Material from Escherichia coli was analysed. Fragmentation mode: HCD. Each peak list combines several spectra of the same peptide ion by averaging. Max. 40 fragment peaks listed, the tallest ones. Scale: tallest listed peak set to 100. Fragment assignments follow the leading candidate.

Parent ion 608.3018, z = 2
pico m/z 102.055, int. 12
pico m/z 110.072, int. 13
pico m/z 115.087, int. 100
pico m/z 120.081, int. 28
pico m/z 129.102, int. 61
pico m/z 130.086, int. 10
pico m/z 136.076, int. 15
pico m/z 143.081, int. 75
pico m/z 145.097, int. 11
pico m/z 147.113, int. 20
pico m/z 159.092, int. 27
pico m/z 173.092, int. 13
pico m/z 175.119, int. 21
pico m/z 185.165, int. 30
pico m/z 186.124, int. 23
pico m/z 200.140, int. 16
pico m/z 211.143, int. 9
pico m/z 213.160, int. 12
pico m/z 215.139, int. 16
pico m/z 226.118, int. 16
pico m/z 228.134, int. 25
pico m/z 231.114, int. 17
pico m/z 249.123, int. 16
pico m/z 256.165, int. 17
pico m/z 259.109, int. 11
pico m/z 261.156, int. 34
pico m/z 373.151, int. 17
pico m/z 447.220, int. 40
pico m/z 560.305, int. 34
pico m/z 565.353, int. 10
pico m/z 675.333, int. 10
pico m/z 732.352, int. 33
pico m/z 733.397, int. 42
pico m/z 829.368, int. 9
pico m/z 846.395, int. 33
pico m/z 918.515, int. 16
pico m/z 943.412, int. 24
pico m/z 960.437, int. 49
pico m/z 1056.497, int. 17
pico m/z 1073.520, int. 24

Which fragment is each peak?
y(1): 147.11
y(2): 261.16
y(4): 447.22
y(5): 560.31
y(6): 675.33
y(7): 732.35
y(8): 846.40
y(9): 960.44
y(10): 1073.52
b(1): 143.08
b(2): 256.17
y(1)-H2O: 129.10
y(1)-NH3: 130.09
y(8)-NH3: 829.37
y(9)-NH3: 943.41
y(10)-NH3: 1056.50
a(1): 115.09
LN-CO internal: 200.14
LN internal: 228.13
imm E: 102.06

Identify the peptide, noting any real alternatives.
{"(+43.01)-VLNNGDLGENK": 0.99}